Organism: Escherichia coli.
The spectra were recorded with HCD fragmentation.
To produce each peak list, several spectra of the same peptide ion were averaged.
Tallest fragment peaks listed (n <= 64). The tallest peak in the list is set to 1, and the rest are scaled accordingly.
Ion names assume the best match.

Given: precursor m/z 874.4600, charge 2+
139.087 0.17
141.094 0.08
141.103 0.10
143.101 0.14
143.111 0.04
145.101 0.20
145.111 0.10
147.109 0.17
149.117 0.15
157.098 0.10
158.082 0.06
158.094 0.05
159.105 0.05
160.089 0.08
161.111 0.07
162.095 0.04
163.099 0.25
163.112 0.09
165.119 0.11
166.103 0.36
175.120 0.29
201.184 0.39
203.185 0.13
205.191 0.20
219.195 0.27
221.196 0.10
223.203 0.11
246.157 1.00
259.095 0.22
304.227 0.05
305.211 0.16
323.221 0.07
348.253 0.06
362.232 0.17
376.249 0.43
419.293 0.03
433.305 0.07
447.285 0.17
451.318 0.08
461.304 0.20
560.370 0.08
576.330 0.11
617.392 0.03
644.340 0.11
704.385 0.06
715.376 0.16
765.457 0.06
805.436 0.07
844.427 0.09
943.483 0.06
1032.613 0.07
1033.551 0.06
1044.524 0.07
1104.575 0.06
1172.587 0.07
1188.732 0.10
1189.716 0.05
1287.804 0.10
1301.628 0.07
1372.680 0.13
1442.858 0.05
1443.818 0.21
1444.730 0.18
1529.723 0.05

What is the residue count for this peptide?
Residues: 14.

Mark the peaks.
{"246.157": "y2", "376.249": "b1", "175.120": "y1", "447.285": "b2", "305.211": "cleaved tag", "715.376": "y7", "1372.680": "y13", "576.330": "b3", "644.340": "y6", "844.427": "y8", "1172.587": "y11", "805.436": "b5", "1044.524": "y10", "1301.628": "y12", "943.483": "y9", "1033.551": "b7", "704.385": "b4", "1104.575": "b8", "348.253": "a1", "158.094": "y1-NH3", "419.293": "a2"}

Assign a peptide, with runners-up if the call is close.
[iTRAQ8plex]-AAEQTVEAPSVDAR
Reliability: confident
Runners-up: none close

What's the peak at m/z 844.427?
m/z 844.427 is y8: the last 8 residues (EAPSVDAR), charge 1+.

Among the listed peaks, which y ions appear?
y1, y2, y6, y7, y8, y9, y10, y11, y12 and y13.